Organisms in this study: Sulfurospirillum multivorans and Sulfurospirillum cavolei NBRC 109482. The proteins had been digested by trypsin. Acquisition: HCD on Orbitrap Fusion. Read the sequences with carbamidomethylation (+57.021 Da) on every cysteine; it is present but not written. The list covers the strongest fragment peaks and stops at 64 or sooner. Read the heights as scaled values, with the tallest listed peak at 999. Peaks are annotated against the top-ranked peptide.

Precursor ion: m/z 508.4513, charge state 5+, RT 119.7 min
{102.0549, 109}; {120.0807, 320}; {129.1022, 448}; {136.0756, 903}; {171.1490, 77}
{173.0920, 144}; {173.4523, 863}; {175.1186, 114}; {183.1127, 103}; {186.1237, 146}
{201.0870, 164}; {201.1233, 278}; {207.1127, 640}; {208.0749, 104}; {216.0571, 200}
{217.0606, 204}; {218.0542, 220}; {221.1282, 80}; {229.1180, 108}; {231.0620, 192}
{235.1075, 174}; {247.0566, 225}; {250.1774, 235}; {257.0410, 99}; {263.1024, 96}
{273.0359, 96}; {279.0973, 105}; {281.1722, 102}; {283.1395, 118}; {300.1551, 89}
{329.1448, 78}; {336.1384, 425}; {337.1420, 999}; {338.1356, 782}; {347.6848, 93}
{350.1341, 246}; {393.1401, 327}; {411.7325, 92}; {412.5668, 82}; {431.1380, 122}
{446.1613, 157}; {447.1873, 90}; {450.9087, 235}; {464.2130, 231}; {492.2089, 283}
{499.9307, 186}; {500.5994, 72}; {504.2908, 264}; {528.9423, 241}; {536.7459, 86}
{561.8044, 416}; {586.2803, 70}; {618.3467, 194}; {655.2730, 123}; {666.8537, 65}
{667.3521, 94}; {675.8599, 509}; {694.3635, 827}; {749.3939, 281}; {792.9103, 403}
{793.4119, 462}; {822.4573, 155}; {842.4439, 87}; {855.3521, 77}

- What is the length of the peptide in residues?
  Length: 22 residues.

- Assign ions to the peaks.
  y1 = 175.1186, y6 = 694.3635, y6++ = 347.6848, y7 = 822.4573, y7++ = 411.7325, y9++ = 504.2908, y10++ = 561.8044, y11++ = 618.3467, y11+++ = 412.5668, y12++ = 675.8599, y12+++ = 450.9087, y13++ = 749.3939, y13+++ = 499.9307, y14++ = 792.9103, y14+++ = 528.9423, y15++ = 842.4439, b2 = 279.0973, b3 = 393.1401, b4 = 492.2089, b5 = 655.2730, b7 = 855.3521, y12-H2O++ = 666.8537, y12-NH3++ = 667.3521, a4 = 464.2130, AE-CO internal = 173.0920, GK internal = 186.1237, AE internal = 201.0870, EV-CO internal = 201.1233, YA-CO internal = 207.1127, EV internal = 229.1180, YA internal = 235.1075, FD internal = 263.1024, AEV internal = 300.1551, DNV internal = 329.1448, SFD internal = 350.1341, imm(E) = 102.0549, imm(F) = 120.0807, imm(Y) = 136.0756, y14++ isotope = 793.4119

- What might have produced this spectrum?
  YDNVYAEVSFDIDGKKPGHVER
Estimated probability: 99%